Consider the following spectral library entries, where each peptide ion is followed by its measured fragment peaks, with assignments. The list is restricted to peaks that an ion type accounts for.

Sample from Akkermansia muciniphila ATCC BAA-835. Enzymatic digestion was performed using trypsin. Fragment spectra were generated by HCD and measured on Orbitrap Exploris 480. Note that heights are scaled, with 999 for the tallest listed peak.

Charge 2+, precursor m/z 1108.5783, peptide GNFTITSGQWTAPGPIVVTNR
x:120.081 rel_int:33 id:immonium F
x:172.071 rel_int:44 id:b2
x:175.119 rel_int:32 id:y1
x:319.143 rel_int:41 id:b3
x:390.209 rel_int:143 id:y3
x:402.177 rel_int:157 id:b4-H2O
x:420.187 rel_int:96 id:b4
x:456.225 rel_int:39 id:int(WTAP)
x:489.279 rel_int:154 id:y4
x:515.261 rel_int:120 id:b5-H2O
x:588.349 rel_int:85 id:y5
x:616.309 rel_int:46 id:b6-H2O
x:634.309 rel_int:46 id:b6
x:703.341 rel_int:38 id:b7-H2O
x:798.492 rel_int:41 id:y7
x:855.513 rel_int:50 id:y8
x:906.431 rel_int:33 id:b9
x:935.528 rel_int:42 id:y9-NH3
x:952.558 rel_int:999 id:y9
x:1023.593 rel_int:287 id:y10
x:1092.513 rel_int:36 id:b10
x:1124.642 rel_int:325 id:y11
x:1246.590 rel_int:39 id:b12-H2O
x:1264.594 rel_int:35 id:b12
x:1310.720 rel_int:267 id:y12
x:1438.775 rel_int:68 id:y13
x:1495.796 rel_int:143 id:y14
x:1582.832 rel_int:96 id:y15
x:1683.892 rel_int:163 id:y16
Probability: 99%

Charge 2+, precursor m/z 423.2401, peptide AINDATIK
x:129.102 rel_int:73 id:y1-H2O
x:130.086 rel_int:44 id:y1-NH3
x:147.113 rel_int:87 id:y1
x:157.133 rel_int:872 id:a2
x:185.129 rel_int:145 id:b2
x:200.140 rel_int:33 id:int(IN-CO)
x:228.134 rel_int:25 id:int(IN)
x:230.077 rel_int:44 id:int(ND)
x:242.187 rel_int:11 id:y2-H2O
x:260.197 rel_int:80 id:y2
x:288.119 rel_int:15 id:int(DAT)
x:301.114 rel_int:62 id:int(NDA)
x:361.244 rel_int:77 id:y3
x:387.722 rel_int:24 id:y7 2+
x:402.162 rel_int:128 id:int(NDAT)
x:432.281 rel_int:100 id:y4
x:529.297 rel_int:11 id:y5-H2O
x:547.309 rel_int:108 id:y5
x:643.341 rel_int:49 id:y6-H2O
x:644.325 rel_int:97 id:y6-NH3
x:661.351 rel_int:999 id:y6
x:774.435 rel_int:53 id:y7
Probability: 99%